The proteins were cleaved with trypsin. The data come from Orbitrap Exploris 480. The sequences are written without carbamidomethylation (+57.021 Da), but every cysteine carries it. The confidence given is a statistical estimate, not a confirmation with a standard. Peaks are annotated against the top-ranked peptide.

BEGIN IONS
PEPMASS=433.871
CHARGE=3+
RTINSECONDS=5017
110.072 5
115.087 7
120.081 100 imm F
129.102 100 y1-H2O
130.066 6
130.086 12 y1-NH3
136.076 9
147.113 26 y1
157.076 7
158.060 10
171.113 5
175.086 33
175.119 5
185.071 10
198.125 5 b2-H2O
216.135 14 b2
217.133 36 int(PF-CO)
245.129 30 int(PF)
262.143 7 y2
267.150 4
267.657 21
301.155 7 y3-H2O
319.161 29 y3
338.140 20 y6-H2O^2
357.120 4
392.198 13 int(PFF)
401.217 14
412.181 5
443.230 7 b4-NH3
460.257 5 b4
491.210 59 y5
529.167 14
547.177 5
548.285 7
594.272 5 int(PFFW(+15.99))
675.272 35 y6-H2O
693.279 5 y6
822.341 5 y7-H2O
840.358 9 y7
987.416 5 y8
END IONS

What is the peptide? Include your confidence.
SKPFFW(+15.99)GDGDK
Assignment confidence: 90%

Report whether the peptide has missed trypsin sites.
No missed sites.

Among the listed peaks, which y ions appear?
y1, y2, y3, y5, y6, y7 and y8.

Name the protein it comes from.
Cytochrome c oxidase subunit 13, mitochondrial (COX13, P32799), residues 103 to 113.

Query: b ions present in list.
b2 and b4.